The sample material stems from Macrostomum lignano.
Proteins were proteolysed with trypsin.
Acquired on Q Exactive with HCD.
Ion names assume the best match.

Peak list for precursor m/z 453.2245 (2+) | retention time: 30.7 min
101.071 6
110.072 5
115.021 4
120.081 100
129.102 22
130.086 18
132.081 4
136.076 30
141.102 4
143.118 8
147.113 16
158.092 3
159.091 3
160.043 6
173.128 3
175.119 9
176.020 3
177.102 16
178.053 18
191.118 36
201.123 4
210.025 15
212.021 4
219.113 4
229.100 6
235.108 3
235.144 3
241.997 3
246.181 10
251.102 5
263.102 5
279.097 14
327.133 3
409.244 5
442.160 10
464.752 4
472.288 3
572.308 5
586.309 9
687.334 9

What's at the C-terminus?
Lysine (K).

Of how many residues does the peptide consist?
Residue count: 7.

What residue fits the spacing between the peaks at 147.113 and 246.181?
Subtraction gives 99.068, which matches the residue mass of valine (V) (99.068).

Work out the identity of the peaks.
147.113: y1 +K, 246.181: y2 +V, 409.244: y3 +Y, 572.308: y4 +Y, 687.334: y5 +D, 219.113: b2 +AF, 129.102: y1-H2O, 130.086: y1-NH3, 191.118: a2, 235.108: FD-CO internal, 251.102: DY-CO internal, 263.102: FD internal, 279.097: DY internal, 327.133: YY internal, 442.160: DYY internal, 120.081: imm(F), 136.076: imm(Y)

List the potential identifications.
AFDYYVK (0.99)

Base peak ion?
m/z 120.081 is due to imm(F), that is, the immonium ion of phenylalanine.